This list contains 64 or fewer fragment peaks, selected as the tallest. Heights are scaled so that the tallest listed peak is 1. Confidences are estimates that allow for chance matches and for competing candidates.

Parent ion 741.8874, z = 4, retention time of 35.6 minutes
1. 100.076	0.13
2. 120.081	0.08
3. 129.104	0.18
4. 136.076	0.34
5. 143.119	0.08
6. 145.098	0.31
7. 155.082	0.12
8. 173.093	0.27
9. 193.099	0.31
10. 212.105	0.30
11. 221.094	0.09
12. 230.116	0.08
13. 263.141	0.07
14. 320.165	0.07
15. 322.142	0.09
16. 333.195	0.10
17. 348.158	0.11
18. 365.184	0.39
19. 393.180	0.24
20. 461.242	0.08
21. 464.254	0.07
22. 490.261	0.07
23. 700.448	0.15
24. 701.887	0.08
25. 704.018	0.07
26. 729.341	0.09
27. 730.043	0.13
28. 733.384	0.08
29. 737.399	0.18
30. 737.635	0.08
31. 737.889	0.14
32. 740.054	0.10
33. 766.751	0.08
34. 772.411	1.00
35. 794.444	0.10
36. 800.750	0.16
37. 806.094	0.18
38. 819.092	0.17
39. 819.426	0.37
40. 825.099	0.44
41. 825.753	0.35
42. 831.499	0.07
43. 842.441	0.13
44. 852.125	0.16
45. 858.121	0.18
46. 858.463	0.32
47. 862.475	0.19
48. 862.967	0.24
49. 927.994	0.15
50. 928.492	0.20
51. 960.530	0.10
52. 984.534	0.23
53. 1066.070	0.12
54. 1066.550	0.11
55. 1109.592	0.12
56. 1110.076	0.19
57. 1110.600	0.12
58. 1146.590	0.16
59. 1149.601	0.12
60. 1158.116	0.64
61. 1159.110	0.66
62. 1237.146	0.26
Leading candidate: ATGYVGTPSYLMHLAQKGEEMGLNLRK
Conf.: 99%
Modified residues: none | Chemical formula: C130H210N36O39S2 | Calculated monoisotopic mass: 2963.4997 Da | Precursor mass error: +7.0 ppm | Intensity explained: 70% | Backbone bonds with an ion: 17 of 26 | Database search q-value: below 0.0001 | Neutral mass: 2963.520 Da | Residues whose order the peaks leave open: A1-T2, H13-L14, Q16-K17, G18-E19, G22-K27
Fragment ions: 129.104 = y1-H2O, 136.076 = immonium Y, 145.098 = a2, 155.082 = b2-H2O, 173.093 = b2, 193.099 = GY-CO internal, 212.105 = b3-H2O, 221.094 = GY internal, 230.116 = b3, 263.141 = YV internal, 320.165 = GYV internal, 322.142 = TGY internal, 348.158 = PSY internal, 365.184 = a4, 393.180 = b4, 461.242 = PSYL internal, 700.448 = y6, 701.887 = y12++, 729.341 = PSYLMH internal, 737.399 = y13++, 737.635 = precursor-NH3++++, 737.889 = precursor-NH3++++ iso1, 740.054 = y19+++, 772.411 = y20+++, 806.094 = y21+++, 825.099 = y22+++, 831.499 = y7, 858.121 = y23+++, 858.463 = y23+++ iso1, 862.475 = y15++, 927.994 = y16++, 928.492 = y16++ iso1, 960.530 = y8, 984.534 = y17++, 1066.070 = y18++, 1109.592 = y19++, 1146.590 = y10, 1149.601 = y20-NH3++, 1158.116 = y20++, 1237.146 = y22++

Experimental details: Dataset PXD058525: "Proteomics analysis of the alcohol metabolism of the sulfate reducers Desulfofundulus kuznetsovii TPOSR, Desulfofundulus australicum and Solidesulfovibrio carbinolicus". Sample details: material: cells; genotype: wild type; treatment: electron donor: ethanol; dose: 20 mM; medium: sulfate basal medium with cobalt and vitamin B12; time: mid-exponential phase. Proteins were digested with trypsin. Measured on Orbitrap Exploris 480 (HCD).